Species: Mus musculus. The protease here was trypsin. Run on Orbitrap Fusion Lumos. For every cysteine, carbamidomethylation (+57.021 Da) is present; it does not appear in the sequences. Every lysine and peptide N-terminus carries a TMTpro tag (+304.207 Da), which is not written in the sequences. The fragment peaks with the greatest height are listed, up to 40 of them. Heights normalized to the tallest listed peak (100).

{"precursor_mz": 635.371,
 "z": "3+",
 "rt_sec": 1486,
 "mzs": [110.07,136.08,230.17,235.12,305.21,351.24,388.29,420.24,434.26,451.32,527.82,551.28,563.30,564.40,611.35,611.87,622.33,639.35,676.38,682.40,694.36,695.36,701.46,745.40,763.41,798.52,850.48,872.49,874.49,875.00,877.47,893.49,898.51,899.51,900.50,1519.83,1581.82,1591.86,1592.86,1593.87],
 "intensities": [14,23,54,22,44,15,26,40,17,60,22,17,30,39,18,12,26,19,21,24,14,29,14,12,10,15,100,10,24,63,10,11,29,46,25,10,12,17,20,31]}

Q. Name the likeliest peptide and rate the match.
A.
#1 DMAKPAACK, 99%

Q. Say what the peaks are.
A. y1+ (451.32) | y2+ (611.35) | y3+ (682.40) | y5+ (850.48) | b1+ (420.24) | b2+ (551.28) | b3+ (622.33) | b4++ (527.82) | b6++ (611.87) | tag ion (305.21)

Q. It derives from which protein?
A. Regulating synaptic membrane exocytosis protein 1 (Rims1, Q99NE5), residues 60 to 68; the same sequence is also encoded elsewhere (other genes: 1).

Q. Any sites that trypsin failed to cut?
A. None present.